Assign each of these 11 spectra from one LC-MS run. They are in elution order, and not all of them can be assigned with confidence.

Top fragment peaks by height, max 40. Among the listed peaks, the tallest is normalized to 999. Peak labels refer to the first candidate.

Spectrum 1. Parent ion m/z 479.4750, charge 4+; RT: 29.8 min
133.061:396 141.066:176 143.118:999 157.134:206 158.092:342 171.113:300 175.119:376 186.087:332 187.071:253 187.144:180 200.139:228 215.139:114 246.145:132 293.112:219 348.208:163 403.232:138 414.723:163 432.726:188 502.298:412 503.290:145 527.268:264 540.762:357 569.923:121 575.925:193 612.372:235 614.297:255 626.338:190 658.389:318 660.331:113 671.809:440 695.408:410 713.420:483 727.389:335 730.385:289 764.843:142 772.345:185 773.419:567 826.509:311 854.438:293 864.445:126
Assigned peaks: 143.118: a2, 158.092: y1-NH3, 171.113: b2, 175.119: y1, 432.726: y7^2, 527.268: y4, 540.762: y9^2, 614.297: y10^2, 626.338: y5, 671.809: y11^2, 727.389: y6, 764.843: y13^2, 864.445: y7
Putative peptide: AVQSGEDFSEHTVNTHR at M+1
Probability: 99%
Formula: C79H120N26O30
Matched intensity: 39%
Protein match: Dynein intermediate chain (GL50803_006939, A8BT37)
Measured neutral mass: 1913.871 Da (M+1 peak)

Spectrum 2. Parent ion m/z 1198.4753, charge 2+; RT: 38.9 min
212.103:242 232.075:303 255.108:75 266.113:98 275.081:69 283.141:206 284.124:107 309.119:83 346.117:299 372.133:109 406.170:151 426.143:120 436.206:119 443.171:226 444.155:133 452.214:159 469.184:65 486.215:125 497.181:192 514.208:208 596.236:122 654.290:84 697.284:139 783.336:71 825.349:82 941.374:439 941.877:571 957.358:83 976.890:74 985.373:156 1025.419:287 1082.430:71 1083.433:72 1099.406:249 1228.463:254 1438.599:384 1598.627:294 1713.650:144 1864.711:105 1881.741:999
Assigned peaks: 212.103: int. NP, 232.075: b2, 275.081: int. C(+57.02)N, 283.141: int. NPA, 284.124: int. PAD, 346.117: b3, 372.133: int. C(+57.02)NP, 426.143: b4-NH3, 436.206: y4, 443.171: b4, 444.155: int. PADC(+57.02), 452.214: int. PAPAD, 486.215: a5, 497.181: b5-NH3, 514.208: b5, 596.236: y5, 654.290: int. PADC(+57.02)PI, 697.284: y6, 825.349: y7, 941.374: y16^2, 941.877: y16^2 iso1, 957.358: b9, 976.890: y17^2, 985.373: y8, 1025.419: y18^2, 1082.430: y19^2, 1099.406: y9, 1228.463: y10, 1438.599: y12, 1598.627: y13, 1713.650: y14, 1864.711: y16-NH3, 1881.741: y16
Putative peptide: AC(+57.02)NPAPADC(+57.02)PIENC(+57.02)QTC(+57.02)SSDK at M+1
Probability: 99%
Formula: C92H147N29O38S4
Matched intensity: 92%
Protein match: VSP (GL50803_0033279, A0A644F158)
Measured neutral mass: 2394.936 Da (M+1 peak)

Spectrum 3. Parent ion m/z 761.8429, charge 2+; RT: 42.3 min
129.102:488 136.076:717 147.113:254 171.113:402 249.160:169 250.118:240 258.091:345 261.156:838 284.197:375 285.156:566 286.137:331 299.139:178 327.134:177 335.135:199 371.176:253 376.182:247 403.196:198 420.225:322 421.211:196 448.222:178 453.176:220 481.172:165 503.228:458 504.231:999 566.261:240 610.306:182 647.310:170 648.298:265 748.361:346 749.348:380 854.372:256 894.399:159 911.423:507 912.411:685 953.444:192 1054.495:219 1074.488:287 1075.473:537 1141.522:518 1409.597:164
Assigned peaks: 129.102: y1-H2O, 136.076: Imm-Y, 147.113: y1, 171.113: b2, 261.156: y2, 285.156: b3, 335.135: int. GNY, 376.182: y3, 420.225: a4, 448.222: b4, 648.298: y6, 749.348: y7, 894.399: y8-H2O, 912.411: y8, 1075.473: y9, 1409.597: y12
Putative peptide: IGNYYYTSNAN(+0.98)NK
Probability: 95%
Formula: C67H95N17O24
Matched intensity: 47%
Protein match: VSP with INR (GL50803_0014586, A0A644F893)
Measured neutral mass: 1521.671 Da

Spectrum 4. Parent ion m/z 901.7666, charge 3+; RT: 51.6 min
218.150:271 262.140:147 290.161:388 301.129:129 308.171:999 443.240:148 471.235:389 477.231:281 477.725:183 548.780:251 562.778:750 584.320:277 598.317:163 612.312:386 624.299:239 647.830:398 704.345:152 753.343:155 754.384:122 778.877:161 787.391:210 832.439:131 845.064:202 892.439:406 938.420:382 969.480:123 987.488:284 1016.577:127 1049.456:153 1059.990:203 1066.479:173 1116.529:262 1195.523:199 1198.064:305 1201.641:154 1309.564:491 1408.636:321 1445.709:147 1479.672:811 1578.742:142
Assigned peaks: 262.140: y2, 290.161: b3-H2O, 301.129: int. HY, 308.171: b3, 443.240: a4, 471.235: b4, 477.231: y4, 562.778: b10^2, 584.320: b5, 612.312: b11^2, 624.299: y5, 647.830: b12^2, 753.343: y6, 754.384: b14^2, 938.420: y8, 969.480: b9-H2O, 987.488: b9, 1049.456: y9-NH3, 1059.990: y19^2, 1066.479: y9, 1116.529: y20^2, 1195.523: y10, 1198.064: y21^2, 1309.564: y11, 1408.636: y12, 1479.672: y13, 1578.742: y14
Putative peptide: GLHYLSTTNHVAVNEQGQEFSQDK at M+1
Probability: 99%
Formula: C116H176N34O41
Matched intensity: 77%
Protein match: Kinase, NEK (GL50803_0015411, A8BH24)
Measured neutral mass: 2702.278 Da (M+1 peak)

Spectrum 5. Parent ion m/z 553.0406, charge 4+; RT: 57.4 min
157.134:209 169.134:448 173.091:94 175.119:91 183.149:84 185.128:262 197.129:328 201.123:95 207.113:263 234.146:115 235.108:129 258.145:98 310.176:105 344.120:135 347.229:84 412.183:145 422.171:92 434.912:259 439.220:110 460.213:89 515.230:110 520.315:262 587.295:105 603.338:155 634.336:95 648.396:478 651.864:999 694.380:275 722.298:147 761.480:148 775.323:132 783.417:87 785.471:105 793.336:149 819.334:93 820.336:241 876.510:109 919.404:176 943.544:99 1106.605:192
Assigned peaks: 157.134: int. AI-CO, 169.134: int. PV-CO, 173.091: int. AT, 185.128: int. AI, 197.129: int. PV, 207.113: a2, 235.108: b2, 310.176: y2, 434.912: y11^3, 520.315: y4, 603.338: y10^2, 651.864: y11^2, 722.298: b7, 775.323: b8-H2O, 785.471: y6, 793.336: b8, 943.544: y8, 1106.605: y9
Putative peptide: AYATAEDAIPVYSAHKPLYK at M+1
Probability: 99%
Formula: C103H154N24O30
Matched intensity: 59%
Protein match: Acyl-CoA synthetase (GL50803_0016667, A8B4I3)
Measured neutral mass: 2208.133 Da (M+1 peak)

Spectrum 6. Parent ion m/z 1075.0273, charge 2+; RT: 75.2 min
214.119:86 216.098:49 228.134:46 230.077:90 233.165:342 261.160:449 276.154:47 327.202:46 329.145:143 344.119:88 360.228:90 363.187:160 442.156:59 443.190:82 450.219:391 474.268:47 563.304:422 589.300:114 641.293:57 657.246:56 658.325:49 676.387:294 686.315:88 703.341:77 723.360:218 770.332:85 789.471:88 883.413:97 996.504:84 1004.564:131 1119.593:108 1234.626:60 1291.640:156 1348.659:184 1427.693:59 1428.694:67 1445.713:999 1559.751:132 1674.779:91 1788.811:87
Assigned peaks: 214.119: int. VN, 216.098: int. SQ, 230.077: int. ND, 233.165: a2, 261.160: b2, 276.154: y2, 327.202: int. IVN, 329.145: int. VND, 344.119: int. NDN, 360.228: b3, 363.187: y3, 442.156: int. PGGDD, 443.190: int. VNDN, 450.219: y4, 474.268: b4, 563.304: y5, 589.300: b5, 676.387: y6, 686.315: b6-NH3, 703.341: b6, 723.360: y14^2, 789.471: y7, 1004.564: y9, 1119.593: y10, 1234.626: y11, 1291.640: y12, 1348.659: y13, 1427.693: y14-H2O, 1428.694: y14-NH3, 1445.713: y14, 1559.751: y15, 1674.779: y16, 1788.811: y17
Putative peptide: FIVNDNPGGDDSQIILSSEK at M+1
Probability: 99%
Formula: C92H146N24O35
Matched intensity: 92%
Protein match: AAA family ATPase (GL50803_0016867, A8BUY7)
Measured neutral mass: 2148.040 Da (M+1 peak)

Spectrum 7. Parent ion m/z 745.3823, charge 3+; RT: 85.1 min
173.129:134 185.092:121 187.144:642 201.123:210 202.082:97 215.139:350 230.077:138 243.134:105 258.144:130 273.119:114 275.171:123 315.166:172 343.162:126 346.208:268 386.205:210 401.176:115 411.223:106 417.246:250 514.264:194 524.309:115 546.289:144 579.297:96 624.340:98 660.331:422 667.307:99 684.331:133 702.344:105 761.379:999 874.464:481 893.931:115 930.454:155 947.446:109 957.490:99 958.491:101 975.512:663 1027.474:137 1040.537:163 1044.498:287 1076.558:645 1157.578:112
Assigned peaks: 173.129: a2, 187.144: int. TI-CO, 201.123: b2, 202.082: int. SN, 215.139: int. TI, 230.077: int. DN, 258.144: y2-NH3, 273.119: int. SNA, 275.171: y2, 315.166: b3, 343.162: int. IDN, 346.208: y3, 386.205: b4, 401.176: int. SNAQ, 417.246: y4, 514.264: b5, 546.289: y5, 660.331: y6, 684.331: b7-H2O, 702.344: b7, 761.379: y7, 874.464: y8, 930.454: b9, 958.491: y9-NH3, 975.512: y9, 1027.474: b10-NH3, 1044.498: b10, 1076.558: y10, 1157.578: b11
Putative peptide: ISNAQSTIDNLTTLTNEAAQK at M+1
Probability: 99%
Formula: C92H157N27O37
Matched intensity: 86%
Protein match: Uncharacterized protein (GL50803_0017249, A8BAF5)
Measured neutral mass: 2233.125 Da (M+1 peak)

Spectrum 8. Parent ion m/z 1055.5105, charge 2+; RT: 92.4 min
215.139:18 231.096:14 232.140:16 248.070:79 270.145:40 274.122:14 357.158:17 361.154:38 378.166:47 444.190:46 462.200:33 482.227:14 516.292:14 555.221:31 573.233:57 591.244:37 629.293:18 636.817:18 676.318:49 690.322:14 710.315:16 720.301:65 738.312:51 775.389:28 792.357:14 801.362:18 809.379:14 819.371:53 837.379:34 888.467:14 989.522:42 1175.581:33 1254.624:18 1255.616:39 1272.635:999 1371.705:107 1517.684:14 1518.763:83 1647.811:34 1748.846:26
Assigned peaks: 215.139: int. LT, 231.096: int. TE, 232.140: y2, 248.070: b2, 274.122: int. C(+57.02)L, 361.154: b3, 378.166: int. TEF, 444.190: b4-H2O, 462.200: b4, 516.292: y5, 573.233: b5-H2O, 591.244: b5, 636.817: y12^2, 676.318: y6, 710.315: a6, 720.301: b6-H2O, 738.312: b6, 775.389: y7, 809.379: a7, 819.371: b7-H2O, 837.379: b7, 888.467: y8, 989.522: y9, 1175.581: y11, 1254.624: y12-H2O, 1255.616: y12-NH3, 1272.635: y12, 1371.705: y13, 1518.763: y14, 1647.811: y15, 1748.846: y16
Putative peptide: SC(+57.02)LTEFVPGETLVC(+57.02)NGLGR at M+1
Probability: 99%
Formula: C89H145N25O30S2
Matched intensity: 92%
Protein match: Neurogenic locus notch homolog protein (GL50803_0016322, A8BIQ0)
Measured neutral mass: 2109.006 Da (M+1 peak)

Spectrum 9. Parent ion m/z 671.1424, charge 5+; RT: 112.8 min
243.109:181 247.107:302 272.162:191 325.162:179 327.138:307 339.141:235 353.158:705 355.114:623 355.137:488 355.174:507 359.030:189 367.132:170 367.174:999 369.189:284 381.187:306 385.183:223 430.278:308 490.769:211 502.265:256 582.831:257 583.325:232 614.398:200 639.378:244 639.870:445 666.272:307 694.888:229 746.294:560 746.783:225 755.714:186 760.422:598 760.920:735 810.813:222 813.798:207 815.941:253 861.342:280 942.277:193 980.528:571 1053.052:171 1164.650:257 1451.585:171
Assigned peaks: 272.162: b3, 430.278: y4, 490.769: y9^2, 582.831: y11^2, 614.398: y6, 639.378: y12^2, 694.888: y13-NH3^2, 760.422: y14^2, 760.920: y14^2 iso1, 815.941: y15-NH3^2, 980.528: y9, 1053.052: y19^2, 1164.650: y11
Putative peptide: SLAEMGDTLNNVETNLQNQIAIHNDAIAALR at M+2
Probability: 45%
Close rivals: SLAEMGDTLNNVETNLQNQIAIHNDALAALR at M+2 (prob. 45%)
Measured neutral mass: 3350.676 Da (M+2 peak)

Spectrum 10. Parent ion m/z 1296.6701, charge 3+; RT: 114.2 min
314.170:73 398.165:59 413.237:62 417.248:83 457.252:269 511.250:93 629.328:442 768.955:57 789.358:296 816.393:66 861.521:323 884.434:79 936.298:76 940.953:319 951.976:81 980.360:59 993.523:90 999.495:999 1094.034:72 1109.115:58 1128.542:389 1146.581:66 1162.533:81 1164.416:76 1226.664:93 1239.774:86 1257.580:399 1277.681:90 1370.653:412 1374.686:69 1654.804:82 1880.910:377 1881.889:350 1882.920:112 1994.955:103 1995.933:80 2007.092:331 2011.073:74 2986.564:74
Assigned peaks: 314.170: b3, 398.165: int. NPEG, 413.237: b4, 417.248: y3, 511.250: int. PEGNL, 629.328: y5, 789.358: y6, 861.521: b8, 884.434: y7-H2O, 940.953: y16^2, 999.495: y8, 1128.542: y9, 1257.580: y10, 1370.653: y11, 1654.804: y14, 1880.910: y16, 1994.955: y17, 2007.092: b19
Putative peptide: AEIVVVHLPQGTSFLTSLNPEGNLLEEPIC(+57.02)PDELR at M+1
Probability: 90%
Formula: C172H276N44O56S
Matched intensity: 70%
Protein match: Arginine deiminase (GL50803_00112103, E2RU36)
Measured neutral mass: 3886.988 Da (M+1 peak)

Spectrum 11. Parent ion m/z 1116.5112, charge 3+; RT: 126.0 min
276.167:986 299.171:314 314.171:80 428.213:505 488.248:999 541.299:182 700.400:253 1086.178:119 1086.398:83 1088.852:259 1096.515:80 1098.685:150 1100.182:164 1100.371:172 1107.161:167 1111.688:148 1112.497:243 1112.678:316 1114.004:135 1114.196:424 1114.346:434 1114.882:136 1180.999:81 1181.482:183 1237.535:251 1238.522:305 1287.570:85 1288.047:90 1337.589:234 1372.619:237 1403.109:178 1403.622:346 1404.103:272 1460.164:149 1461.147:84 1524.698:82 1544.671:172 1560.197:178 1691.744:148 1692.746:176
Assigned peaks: 276.167: y2, 299.171: b3, 314.171: int. LAE, 428.213: b4, 488.248: y4, 541.299: b5, 700.400: y6, 1180.999: y20^2, 1237.535: y21^2, 1337.589: y23^2, 1372.619: y11, 1403.109: y24^2, 1403.622: y24^2 iso1, 1544.671: y13, 1691.744: y14, 1692.746: y14 iso1
Putative peptide: NLAEIMTVLSDNSEHFGDYC(+57.02)FSDLVPDTR at M+2
Probability: 90%
Formula: C144H217N37O51S2
Matched intensity: 54%
Protein match: Giardin subunit gamma (P38413)
Measured neutral mass: 3346.512 Da (M+2 peak)

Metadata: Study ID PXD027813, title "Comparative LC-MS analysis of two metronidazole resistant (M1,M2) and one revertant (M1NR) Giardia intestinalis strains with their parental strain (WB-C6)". The biological source of the sample is Giardia lamblia ATCC 50803. Digest: trypsin. Peptides were fragmented with HCD and the spectra were recorded on Q Exactive Plus.